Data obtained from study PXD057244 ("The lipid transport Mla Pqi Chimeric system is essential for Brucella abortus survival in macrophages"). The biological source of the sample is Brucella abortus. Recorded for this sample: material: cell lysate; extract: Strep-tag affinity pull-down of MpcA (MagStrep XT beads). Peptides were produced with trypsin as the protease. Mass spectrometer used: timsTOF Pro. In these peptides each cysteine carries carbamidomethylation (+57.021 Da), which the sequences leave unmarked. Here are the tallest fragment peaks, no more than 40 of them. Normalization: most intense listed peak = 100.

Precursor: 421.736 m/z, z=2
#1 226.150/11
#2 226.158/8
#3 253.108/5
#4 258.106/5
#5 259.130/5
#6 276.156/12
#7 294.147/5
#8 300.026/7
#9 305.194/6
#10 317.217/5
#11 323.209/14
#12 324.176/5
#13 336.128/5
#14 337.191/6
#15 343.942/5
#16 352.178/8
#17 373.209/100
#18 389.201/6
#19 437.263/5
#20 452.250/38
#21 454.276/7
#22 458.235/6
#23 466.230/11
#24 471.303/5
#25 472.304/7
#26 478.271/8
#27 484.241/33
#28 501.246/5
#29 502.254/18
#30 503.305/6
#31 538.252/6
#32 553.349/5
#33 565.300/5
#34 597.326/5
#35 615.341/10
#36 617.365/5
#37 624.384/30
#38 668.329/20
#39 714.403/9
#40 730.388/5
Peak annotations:
m/z 276.16: y2
m/z 373.21: y3
m/z 502.25: y4
m/z 615.34: y5
m/z 714.40: y6
m/z 259.13: y2-17
m/z 484.24: y4-18
m/z 597.33: y5-18
m/z 323.21: b3-18
m/z 452.25: b4-18
m/z 226.16: int PK
Ranked matches:
- QVLEPKE - 99%
Modifications: none | Elemental formula: C37H63N9O13 | Calculated mass: 841.4545 Da | Matched intensity: 54% | Bonds covered: 5 of 6 | Protein match: Large ribosomal subunit protein bL32 (rpmF, Q57BA8) | Residues: 53-59 | Observed mass: 841.457 Da | Stretches of unproven order: K6-E7